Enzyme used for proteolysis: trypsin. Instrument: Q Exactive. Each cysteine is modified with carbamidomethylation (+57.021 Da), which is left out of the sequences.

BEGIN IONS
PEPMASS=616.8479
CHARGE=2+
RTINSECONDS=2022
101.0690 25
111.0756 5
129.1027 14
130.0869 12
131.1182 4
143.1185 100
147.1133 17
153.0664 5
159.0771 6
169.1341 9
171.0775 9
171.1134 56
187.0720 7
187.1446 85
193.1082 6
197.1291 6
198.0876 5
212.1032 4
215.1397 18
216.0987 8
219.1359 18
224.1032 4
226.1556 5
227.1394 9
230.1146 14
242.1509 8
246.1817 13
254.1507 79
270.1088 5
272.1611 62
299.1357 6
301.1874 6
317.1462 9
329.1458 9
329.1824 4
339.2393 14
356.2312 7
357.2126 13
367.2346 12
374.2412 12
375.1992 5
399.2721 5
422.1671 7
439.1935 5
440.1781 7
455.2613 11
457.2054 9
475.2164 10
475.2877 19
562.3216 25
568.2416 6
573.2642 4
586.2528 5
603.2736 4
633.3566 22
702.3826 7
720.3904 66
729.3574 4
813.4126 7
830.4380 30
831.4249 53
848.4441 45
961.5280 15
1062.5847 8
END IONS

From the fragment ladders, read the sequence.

The precursor m/z of 616.8479 at charge 2+ translates to a neutral mass of 1231.681 Da.

y series, read from the C-terminus, beginning at water plus a proton (19.018):
y1 147.1133: +128.0955 = K
y2 246.1817: +99.0684 = V
y3 374.2412: +128.0595 = Q
y4 475.2877: +101.0465 = T
y5 562.3216: +87.0339 = S
y6 633.3566: +71.0350 = A
y7 720.3904: +87.0338 = S
y8 848.4441: +128.0537 = Q
y9 961.5280: +113.0839 = L/I
y10 1062.5847: +101.0567 = T
From the end of the y ladder to the whole peptide (MH+): 170.10 = possibly A + V, or G + L/I (order not shown)

The b-ion series, read from the N-terminus, with a start of 1.007 (one proton):
b2 171.1134: +170.1061 = possibly A + V, or G + L/I (order not shown)
b3 272.1611: +101.0477 = T

So far the sequence reads <170.1061>TLQSASTQVK, with masses in place of the unread parts. L is written for L/I.

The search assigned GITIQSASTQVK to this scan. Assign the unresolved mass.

Gap 170.1061 -> GI (170.106)
Calculated mass 1231.677 Da; observed 1231.681 Da.

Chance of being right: 0.99
Peak identities: 147.1133 y1, 246.1817 y2, 374.2412 y3, 475.2877 y4, 562.3216 y5, 633.3566 y6, 720.3904 y7, 848.4441 y8, 961.5280 y9, 1062.5847 y10, 171.1134 b2, 272.1611 b3, 129.1027 y1-H2O, 130.0869 y1-NH3, 356.2312 y3-H2O, 357.2126 y3-NH3, 702.3826 y7-H2O, 830.4380 y8-H2O, 831.4249 y8-NH3, 254.1507 b3-H2O, 367.2346 b4-H2O, 143.1185 a2, 159.0771 internal-SA, 187.1446 internal-IT-CO, 197.1291 internal-IT-H2O, 198.0876 internal-QS-H2O, 212.1032 internal-TQ-H2O, 215.1397 internal-IT, 216.0987 internal-QS, 230.1146 internal-TQ, 242.1509 internal-IQ, 299.1357 internal-STQ-H2O, 317.1462 internal-STQ, 329.1824 internal-IQS